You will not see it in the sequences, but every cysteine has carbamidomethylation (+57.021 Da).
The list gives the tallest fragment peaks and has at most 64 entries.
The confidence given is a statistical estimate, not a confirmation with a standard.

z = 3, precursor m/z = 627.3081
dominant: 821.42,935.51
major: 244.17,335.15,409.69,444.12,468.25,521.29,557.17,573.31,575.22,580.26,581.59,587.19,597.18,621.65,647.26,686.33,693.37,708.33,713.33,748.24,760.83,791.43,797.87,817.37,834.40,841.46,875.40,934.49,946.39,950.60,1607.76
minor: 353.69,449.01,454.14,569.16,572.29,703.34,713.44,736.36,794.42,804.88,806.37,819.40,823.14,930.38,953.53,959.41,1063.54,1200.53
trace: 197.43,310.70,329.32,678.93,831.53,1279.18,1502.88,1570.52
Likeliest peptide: LDVHDLGALENMNDVPK (confidence 0.99)
Modifications: none | Precursor error: -6.4 ppm | Intensity explained: 32% | Cleavages seen: 8 of 16 | Neutral mass: 1878.902 Da | Order not shown by the fragments: L1-H4, G7-A8, M12-V15, P16-K17
Peak identities: 821.42 [b8+]; 817.37 [y7+]; 760.83 [b14-NH3++]; 580.26 [b5+]; 693.37 [b6+]; 934.49 [b9+]; 708.33 [y13++]; 686.33 [y6-NH3+]; 244.17 [y2+]; 875.40 [y16-NH3++]; 703.34 [y6+]; 1063.54 [b10+]

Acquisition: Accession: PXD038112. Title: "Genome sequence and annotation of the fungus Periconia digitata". The biological material was derived from Periconia digitata. The sample: strain: Y3 (CNCM I-4278); material: mycelium. The proteins had been digested by trypsin. The instrument used was timsTOF Pro.